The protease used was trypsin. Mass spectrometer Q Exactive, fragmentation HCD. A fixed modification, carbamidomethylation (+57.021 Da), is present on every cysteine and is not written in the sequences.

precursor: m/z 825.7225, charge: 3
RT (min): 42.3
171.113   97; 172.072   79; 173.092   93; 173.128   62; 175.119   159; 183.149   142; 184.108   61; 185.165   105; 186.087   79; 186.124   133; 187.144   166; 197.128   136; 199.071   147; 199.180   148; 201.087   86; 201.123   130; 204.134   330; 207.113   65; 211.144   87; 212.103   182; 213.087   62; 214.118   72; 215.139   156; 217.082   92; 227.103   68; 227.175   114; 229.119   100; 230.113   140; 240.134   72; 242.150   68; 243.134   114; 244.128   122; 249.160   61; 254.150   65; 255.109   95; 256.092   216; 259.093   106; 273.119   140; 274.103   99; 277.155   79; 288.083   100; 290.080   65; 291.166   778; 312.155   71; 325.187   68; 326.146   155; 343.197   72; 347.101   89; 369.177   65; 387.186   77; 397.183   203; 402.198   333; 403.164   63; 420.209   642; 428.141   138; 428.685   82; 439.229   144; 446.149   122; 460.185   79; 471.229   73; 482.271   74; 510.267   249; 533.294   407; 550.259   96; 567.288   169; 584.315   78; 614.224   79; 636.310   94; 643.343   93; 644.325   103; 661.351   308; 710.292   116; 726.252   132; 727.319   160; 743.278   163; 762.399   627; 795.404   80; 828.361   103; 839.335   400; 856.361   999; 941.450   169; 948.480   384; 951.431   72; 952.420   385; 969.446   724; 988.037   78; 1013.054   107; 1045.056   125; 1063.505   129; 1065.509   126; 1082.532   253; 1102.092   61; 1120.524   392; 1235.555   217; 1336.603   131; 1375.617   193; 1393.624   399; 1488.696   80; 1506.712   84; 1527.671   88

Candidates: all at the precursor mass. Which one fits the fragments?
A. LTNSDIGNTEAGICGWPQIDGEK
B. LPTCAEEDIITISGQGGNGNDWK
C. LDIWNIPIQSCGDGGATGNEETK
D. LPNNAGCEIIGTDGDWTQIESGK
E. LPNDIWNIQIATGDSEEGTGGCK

D, which is LPNNAGCEIIGTDGDWTQIESGK. Matching b and y ions: 2 for A, 1 for B, 1 for C, 23 for D and 2 for E.

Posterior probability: 0.99
Peak assignments: 204.134 y2, 291.166 y3, 420.209 y4, 533.294 y5, 661.351 y6, 762.399 y7, 948.480 y8, 1063.505 y9, 1120.524 y10, 1235.555 y11, 1336.603 y12, 1393.624 y13, 1506.712 y14, 211.144 b2, 325.187 b3, 439.229 b4, 510.267 b5, 567.288 b6, 727.319 b7, 856.361 b8, 969.446 b9, 1082.532 b10, 1527.671 b15, 186.124 y2-H2O, 402.198 y4-H2O, 643.343 y6-H2O, 644.325 y6-NH3, 1375.617 y13-H2O, 1488.696 y14-H2O, 550.259 b6-NH3, 710.292 b7-NH3, 839.335 b8-NH3, 951.431 b9-H2O, 952.420 b9-NH3, 1065.509 b10-NH3, 183.149 a2, 482.271 a5, 828.361 a8, 941.450 a9, 171.113 int(IG), 184.108 int(PN-CO), 186.087 int(NA), 199.071 int(TD-H2O), 199.180 int(II-CO), 212.103 int(PN), 215.139 int(EI-CO), 217.082 int(TD), 227.175 int(II), 230.113 int(TQ), 242.150 int(QI), 243.134 int(EI), 256.092 int(GTD-H2O), 274.103 int(GTD), 288.083 int(DGD), 290.080 int(CE), 326.146 int(PNN), 343.197 int(TQI), 347.101 int(GCE), 387.186 int(IGTD), 397.183 int(PNNA), 403.164 int(CEI), 460.185 int(GCEI)